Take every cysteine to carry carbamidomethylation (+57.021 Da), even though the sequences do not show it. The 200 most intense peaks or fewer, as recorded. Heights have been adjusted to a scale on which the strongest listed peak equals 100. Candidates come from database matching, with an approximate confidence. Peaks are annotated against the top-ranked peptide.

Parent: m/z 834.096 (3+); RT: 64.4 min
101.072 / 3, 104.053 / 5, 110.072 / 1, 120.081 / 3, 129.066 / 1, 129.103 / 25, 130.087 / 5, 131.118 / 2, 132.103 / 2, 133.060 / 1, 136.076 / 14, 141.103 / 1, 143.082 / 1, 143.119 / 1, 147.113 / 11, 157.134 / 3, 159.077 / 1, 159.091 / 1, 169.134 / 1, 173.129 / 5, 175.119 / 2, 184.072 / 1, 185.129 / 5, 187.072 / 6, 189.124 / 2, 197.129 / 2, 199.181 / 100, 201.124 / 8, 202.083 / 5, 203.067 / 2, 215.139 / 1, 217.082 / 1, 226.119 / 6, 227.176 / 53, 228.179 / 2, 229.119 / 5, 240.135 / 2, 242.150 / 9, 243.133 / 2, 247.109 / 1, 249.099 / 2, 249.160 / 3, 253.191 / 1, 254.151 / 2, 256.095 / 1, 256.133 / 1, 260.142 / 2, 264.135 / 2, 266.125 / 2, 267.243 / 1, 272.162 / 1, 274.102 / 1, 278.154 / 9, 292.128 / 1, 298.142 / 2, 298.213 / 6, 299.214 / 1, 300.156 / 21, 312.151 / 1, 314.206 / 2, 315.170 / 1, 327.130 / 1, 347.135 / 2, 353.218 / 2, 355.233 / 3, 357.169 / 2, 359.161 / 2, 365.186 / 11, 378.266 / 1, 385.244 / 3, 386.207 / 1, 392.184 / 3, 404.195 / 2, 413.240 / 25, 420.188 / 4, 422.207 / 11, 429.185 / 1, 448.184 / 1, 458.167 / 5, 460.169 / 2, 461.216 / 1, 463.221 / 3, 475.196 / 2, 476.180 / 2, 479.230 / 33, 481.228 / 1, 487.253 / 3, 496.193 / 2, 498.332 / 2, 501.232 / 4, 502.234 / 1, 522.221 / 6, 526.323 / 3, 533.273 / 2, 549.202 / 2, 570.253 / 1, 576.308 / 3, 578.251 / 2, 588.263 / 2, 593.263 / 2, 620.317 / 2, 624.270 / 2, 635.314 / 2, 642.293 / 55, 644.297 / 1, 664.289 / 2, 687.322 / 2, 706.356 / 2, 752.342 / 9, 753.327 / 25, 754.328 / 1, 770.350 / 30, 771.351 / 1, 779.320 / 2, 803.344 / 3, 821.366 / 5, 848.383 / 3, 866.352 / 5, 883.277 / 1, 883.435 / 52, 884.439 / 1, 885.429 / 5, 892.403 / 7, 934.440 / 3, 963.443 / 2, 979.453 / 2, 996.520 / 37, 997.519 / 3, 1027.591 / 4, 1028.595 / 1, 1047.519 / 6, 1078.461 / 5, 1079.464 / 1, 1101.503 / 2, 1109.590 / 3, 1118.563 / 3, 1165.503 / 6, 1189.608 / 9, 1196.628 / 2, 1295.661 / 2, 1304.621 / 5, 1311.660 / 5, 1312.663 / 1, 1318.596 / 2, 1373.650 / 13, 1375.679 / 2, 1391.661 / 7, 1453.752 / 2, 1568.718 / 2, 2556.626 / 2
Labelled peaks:
147.113 y1 +K
278.154 y2 +M
365.186 y3 +S
422.207 y4 +G
479.230 y5 +G
642.293 y6 +Y
770.350 y7 +Q
883.435 y8 +I
996.520 y9 +I
1196.628 y11 +SI
1311.660 y12 +D
227.176 b2 +II
298.213 b3 +A
413.240 b4 +D
526.323 b5 +I
1118.563 b10
1189.608 b11 +A
1391.661 b13 +DS
129.103 y1-18
130.087 y1-17
260.142 y2-18
404.195 y4-18
461.216 y5-18
752.342 y7-18
753.327 y7-17
1373.650 b13-18
199.181 a2
385.244 a4
498.332 a5
143.082 int. AA
157.134 int. IA-28
159.077 int. AD-28
173.129 int. SI-28
184.072 int. GGS-18
185.129 int. IA
187.072 int. AD
201.124 int. SI
202.083 int. GGS
203.067 int. DS
229.119 int. DI
242.150 int. IQ
256.095 int. ADS-18
264.135 int. QY-28
274.102 int. ADS
292.128 int. QY
300.156 int. IAD
314.206 int. SII
355.233 int. IIQ
392.184 int. DIY
463.221 int. ADIY
522.221 int. YDKD
101.072 imm. Q
104.053 imm. M
136.076 imm. Y
228.179 b2 iso1
299.214 b3 iso1
754.328 y7-17 iso1
771.351 y7 iso1
884.439 y8 iso1
997.519 y9 iso1
1312.663 y12 iso1
Leading candidate: IIADIYDKDAADSIIIQYGGSMK
Conf.: 99%
Modifications: none
Elemental formula: C111H178N26O37S
Theoretical neutral mass: 2499.2567 Da
Share of listed intensity explained: 77%
Protein match: Triosephosphate isomerase (tpiA, A0A0B7GU76)
Protein positions: 192-214
Neutral mass: 2499.266 Da
Stretches of unproven order: Y6-A10

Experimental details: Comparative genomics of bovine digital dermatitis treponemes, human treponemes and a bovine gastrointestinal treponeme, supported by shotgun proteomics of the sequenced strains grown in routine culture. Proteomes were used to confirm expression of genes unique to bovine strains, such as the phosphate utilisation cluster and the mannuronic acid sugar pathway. The proteins underwent trypsin digestion. Instrument used: Q Exactive.